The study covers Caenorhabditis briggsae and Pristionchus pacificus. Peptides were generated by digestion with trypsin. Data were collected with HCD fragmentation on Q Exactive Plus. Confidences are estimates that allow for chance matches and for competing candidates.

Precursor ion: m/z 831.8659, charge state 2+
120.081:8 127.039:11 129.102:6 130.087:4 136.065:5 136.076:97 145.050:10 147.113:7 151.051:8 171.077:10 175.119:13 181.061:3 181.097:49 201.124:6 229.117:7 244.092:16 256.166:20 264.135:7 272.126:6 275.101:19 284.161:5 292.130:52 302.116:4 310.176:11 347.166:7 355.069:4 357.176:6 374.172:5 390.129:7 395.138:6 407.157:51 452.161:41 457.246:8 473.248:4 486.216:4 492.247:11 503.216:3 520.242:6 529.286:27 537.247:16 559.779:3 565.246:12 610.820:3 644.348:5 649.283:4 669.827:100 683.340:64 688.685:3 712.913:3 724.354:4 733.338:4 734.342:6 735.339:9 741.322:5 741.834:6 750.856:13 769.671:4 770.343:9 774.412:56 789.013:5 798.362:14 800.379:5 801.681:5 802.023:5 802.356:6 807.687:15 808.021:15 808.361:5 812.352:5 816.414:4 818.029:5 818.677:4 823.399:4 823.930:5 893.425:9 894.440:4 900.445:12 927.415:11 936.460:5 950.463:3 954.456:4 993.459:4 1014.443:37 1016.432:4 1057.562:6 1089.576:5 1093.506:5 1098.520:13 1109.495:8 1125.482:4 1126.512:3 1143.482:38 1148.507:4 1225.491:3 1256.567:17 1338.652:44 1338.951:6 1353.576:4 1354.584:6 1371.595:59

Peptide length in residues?
Length: 13 residues.

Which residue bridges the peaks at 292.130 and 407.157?
A gap of 115.027 fits aspartate (D), residue mass 115.027.

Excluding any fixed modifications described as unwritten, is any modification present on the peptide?
No, nothing to report.

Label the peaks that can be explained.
{"y1 +K": 147.113, "y2 +Y": 310.176, "y3 +F": 457.246, "y5 +PE": 683.340, "y6 +D": 798.362, "y7 +E": 927.415, "y8 +S": 1014.443, "y9 +E": 1143.482, "y10 +L": 1256.567, "y11 +D": 1371.595, "b2 +YQ": 292.130, "b3 +D": 407.157, "b4 +L": 520.242, "b5 +E": 649.283, "y1-H2O": 129.102, "y1-NH3": 130.087, "y9-H2O": 1125.482, "y11-H2O": 1353.576, "y12-H2O 2+": 741.322, "b2-NH3": 275.101, "b3-NH3": 390.129, "b4-NH3": 503.216, "a2": 264.135, "a4": 492.247, "internal-DL-CO": 201.124, "internal-DL": 229.117, "internal-QD": 244.092, "internal-QDL": 357.176, "internal-PEF": 374.172, "internal-QDLE": 486.216, "immonium F": 120.081, "immonium Y": 136.076}

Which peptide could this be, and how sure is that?
YQDLESEDPEFYK
Probability correct: 0.99

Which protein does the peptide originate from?
HECT-type E3 ubiquitin transferase (WBGene00279783, A0A2A6CJI6, Pristionchus pacificus), residues 4179 to 4191.